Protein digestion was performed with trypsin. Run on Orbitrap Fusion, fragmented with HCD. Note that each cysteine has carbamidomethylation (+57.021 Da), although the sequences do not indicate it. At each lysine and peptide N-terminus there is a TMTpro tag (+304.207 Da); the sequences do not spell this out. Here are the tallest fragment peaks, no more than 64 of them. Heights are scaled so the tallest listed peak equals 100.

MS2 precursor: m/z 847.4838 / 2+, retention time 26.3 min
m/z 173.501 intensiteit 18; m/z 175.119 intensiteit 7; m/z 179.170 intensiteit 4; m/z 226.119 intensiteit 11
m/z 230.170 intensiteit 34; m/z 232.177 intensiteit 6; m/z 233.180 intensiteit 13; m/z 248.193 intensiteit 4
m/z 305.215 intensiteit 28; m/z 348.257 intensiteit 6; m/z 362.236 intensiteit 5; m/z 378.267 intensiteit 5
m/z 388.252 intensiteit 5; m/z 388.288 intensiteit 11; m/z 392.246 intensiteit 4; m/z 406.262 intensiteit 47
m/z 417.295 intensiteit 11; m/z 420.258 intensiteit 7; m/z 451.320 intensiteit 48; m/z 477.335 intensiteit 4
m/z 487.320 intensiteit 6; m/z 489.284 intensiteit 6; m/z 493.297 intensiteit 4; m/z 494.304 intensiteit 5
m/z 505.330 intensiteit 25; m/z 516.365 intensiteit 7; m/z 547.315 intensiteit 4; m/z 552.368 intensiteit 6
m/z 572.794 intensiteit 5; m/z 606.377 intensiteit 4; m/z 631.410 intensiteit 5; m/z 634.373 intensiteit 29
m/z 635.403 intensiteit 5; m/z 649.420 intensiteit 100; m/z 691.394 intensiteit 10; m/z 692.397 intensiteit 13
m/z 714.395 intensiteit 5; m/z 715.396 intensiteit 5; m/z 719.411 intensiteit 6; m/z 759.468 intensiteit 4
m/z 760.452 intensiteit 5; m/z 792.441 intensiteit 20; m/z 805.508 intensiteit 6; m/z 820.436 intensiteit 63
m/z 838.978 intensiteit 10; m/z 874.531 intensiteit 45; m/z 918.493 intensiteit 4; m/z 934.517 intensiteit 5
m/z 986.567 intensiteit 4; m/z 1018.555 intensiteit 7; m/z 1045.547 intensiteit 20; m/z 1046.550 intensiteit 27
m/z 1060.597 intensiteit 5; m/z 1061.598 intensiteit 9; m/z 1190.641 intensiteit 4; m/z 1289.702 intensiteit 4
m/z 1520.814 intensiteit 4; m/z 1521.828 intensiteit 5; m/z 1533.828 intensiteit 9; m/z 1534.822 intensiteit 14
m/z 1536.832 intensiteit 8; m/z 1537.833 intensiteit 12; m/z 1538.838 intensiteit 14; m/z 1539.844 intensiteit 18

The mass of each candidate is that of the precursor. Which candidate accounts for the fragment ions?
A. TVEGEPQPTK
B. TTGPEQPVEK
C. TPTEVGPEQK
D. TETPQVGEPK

Candidate A. The matched b and y ions number 11 for A, 3 for B, 3 for C and 2 for D.

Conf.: confident, 99%
Labelled peaks: 451.32 y1, 552.37 y2, 649.42 y3, 874.53 y5, 1060.60 y7, 406.26 b1, 505.33 b2, 634.37 b3, 691.39 b4, 820.44 b5, 1045.55 b7, 631.41 y3-H2O, 759.47 y4-H2O, 760.45 y4-NH3, 487.32 b2-H2O, 378.27 a1, 477.34 a2, 606.38 a3, 792.44 a5, 838.98 parent-NH3++, 226.12 internal PQ, 305.22 whole tag